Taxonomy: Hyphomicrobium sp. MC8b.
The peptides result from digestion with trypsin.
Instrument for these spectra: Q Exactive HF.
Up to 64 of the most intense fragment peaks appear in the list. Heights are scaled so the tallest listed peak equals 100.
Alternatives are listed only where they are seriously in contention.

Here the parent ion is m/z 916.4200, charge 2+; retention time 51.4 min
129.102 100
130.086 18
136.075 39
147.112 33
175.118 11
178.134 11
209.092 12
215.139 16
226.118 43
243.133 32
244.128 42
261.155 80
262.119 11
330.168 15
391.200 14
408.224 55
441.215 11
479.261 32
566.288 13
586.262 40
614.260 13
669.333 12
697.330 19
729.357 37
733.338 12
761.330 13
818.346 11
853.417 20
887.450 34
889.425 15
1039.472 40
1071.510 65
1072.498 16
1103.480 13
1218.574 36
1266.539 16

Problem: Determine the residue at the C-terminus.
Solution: Residue: lysine (K).

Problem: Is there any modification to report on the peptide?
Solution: Yes. Modification list: oxidation on M4.

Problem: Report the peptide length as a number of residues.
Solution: 16 residues in total.

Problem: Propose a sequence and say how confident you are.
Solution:
1. LESM(ox)HFGVADYSAFNK (confidence 99%)

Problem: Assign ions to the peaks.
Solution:
- y_1 +K, 147.112
- y_2 +N, 261.155
- y_3 +F, 408.224
- y_4 +A, 479.261
- y_5 +S, 566.288
- y_6 +Y, 729.357
- y_10, 1071.510
- y_11 +F, 1218.574
- b_2 +LE, 243.133
- b_3 +S, 330.168
- b_5 +M(ox)H, 614.260
- b_6 +F, 761.330
- b_7 +G, 818.346
- b_10 +VAD, 1103.480
- b_11 +Y, 1266.539
- y_1-H2O, 129.102
- y_1-NH3, 130.086
- y_2-NH3, 244.128
- y_3-NH3, 391.200
- b_6-CH4SO, 697.330
- b_8-CH4SO, 853.417
- a_2, 215.139
- a_5, 586.262
- a_6, 733.338
- int(FN), 262.119
- Imm-Y, 136.075

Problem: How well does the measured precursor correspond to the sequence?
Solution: The calculated m/z is 916.4196, so the error is +0.4 ppm.

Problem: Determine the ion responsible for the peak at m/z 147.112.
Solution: The peak at m/z 147.112 belongs to y_1, i.e. the last residue (K), charge 1+.

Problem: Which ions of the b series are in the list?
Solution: b2, b3, b5, b6, b7, b10 and b11.